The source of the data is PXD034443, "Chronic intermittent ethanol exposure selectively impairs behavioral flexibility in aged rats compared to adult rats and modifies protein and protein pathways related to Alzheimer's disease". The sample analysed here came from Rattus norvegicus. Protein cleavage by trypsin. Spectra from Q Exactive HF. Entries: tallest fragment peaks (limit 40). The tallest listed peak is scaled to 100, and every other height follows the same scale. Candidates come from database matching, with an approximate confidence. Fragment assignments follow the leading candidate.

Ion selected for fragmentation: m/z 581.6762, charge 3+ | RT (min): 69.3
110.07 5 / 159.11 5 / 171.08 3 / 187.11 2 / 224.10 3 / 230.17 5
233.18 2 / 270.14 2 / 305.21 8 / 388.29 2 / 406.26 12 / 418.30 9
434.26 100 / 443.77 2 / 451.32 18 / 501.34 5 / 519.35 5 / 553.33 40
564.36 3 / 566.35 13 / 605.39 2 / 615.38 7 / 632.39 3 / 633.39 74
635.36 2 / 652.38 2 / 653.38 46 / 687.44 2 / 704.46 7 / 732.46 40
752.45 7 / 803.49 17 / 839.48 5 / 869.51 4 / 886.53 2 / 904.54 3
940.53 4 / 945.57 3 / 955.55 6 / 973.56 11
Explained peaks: int(SV-CO) (159.11) | int(SV) (187.11) | intact tag (305.21) | b1 (418.30) | y1 (451.32) | b2-H2O (501.34) | b2 (519.35) | y2 (566.35) | a3 (605.39) | b3-H2O (615.38) | b3 (633.39) | y3-H2O (635.36) | y3 (653.38) | a4 (704.46) | b4 (732.46) | y4 (752.45) | b5 (803.49) | y5 (839.48) | b6-H2O (886.53) | b6 (904.54) | y6 (940.53) | b7-H2O (973.56)
Suggested sequence: [TMTpro]-LTNVATSVSN[Deamidated]K[TMTpro], confident
Chemical formula: C63[13C]14H133N15[15N]4O25
Monoisotopic mass: 1742.0071 Da
Explained intensity: 59%
Bonds covered: 10 of 10
Protein match: Vesicular inhibitory amino acid transporter (Slc32a1, O35458)
Protein positions: 9-19
Species: Rattus norvegicus
Residues the ladder does not order: none